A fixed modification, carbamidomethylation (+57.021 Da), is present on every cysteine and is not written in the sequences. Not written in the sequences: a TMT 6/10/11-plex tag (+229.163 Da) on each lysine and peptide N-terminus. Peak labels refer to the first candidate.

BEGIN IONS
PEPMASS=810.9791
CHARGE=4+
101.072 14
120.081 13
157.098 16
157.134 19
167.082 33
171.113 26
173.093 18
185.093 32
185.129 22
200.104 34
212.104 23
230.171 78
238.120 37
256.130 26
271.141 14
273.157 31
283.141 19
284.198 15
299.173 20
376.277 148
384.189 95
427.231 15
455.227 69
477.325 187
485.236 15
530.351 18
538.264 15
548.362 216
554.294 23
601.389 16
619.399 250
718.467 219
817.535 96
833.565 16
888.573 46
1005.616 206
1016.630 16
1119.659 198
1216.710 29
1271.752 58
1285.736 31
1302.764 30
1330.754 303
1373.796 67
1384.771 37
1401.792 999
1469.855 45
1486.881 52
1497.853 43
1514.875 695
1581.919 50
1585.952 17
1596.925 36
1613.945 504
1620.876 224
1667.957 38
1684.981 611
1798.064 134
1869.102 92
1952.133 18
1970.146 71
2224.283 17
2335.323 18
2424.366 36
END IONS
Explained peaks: 101.072 = immonium Q; 120.081 = immonium F; 157.098 = internal-VG; 157.134 = internal-AI-28; 167.082 = internal-PS-18; 171.113 = internal-VA; 173.093 = internal-AT; 185.093 = internal-PS; 185.129 = internal-AI; 200.104 = internal-AQ; 212.104 = internal-NP; 230.171 = cleaved tag; 238.120 = internal-PSA-18; 256.130 = internal-PSA; 271.141 = internal-AQA; 283.141 = internal-PNA; 284.198 = internal-AIV; 299.173 = internal-NAI; 376.277 = y1; 384.189 = internal-PSAQ; 455.227 = internal-PSAQA; 477.325 = y2; 530.351 = y3-18; 548.362 = y3; 554.294 = internal-PSAQAV; 601.389 = y4-18; 619.399 = y4; 718.467 = y5; 817.535 = y6; 833.565 = b3; 888.573 = y7; 1005.616 = b5; 1016.630 = y8; 1119.659 = b6; 1216.710 = b7; 1271.752 = y11; 1302.764 = a8; 1330.754 = b8; 1373.796 = b24-18^2+; 1384.771 = b9-17; 1401.792 = b9; 1486.881 = a10; 1497.853 = b10-17; 1514.875 = b10; 1585.952 = a11; 1596.925 = b11-17; 1613.945 = b11; 1667.957 = b12-17; 1684.981 = b12; 1798.064 = b13; 1869.102 = b14; 1952.133 = b15-18; 1970.146 = b15; 2335.323 = b19-18; 2424.366 = b20
Ranking:
  KFVGDNPNAIVAIATPSAQAVVAATK: 99%
Modified residues: only the fixed ones; Elemental formula: C138[13C]12H249N34[15N]3O41; Matched intensity: 93%; Cleavages seen: 20 of 25; Protein's organism: Cupriavidus necator; Precursor neutral mass: 3239.887 Da; Residues the ladder does not order: K1-V3, G4-D5, P16-A18

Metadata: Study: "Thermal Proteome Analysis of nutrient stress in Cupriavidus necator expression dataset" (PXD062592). The sample comes from Cupriavidus necator H16. The sample: strain: H16; material: cells. The protein sample was treated with trypsin for digestion. Analysis was carried out on Q Exactive. Multiply charged fragments may be listed at their singly charged m/z, since the data were charge-deconvoluted.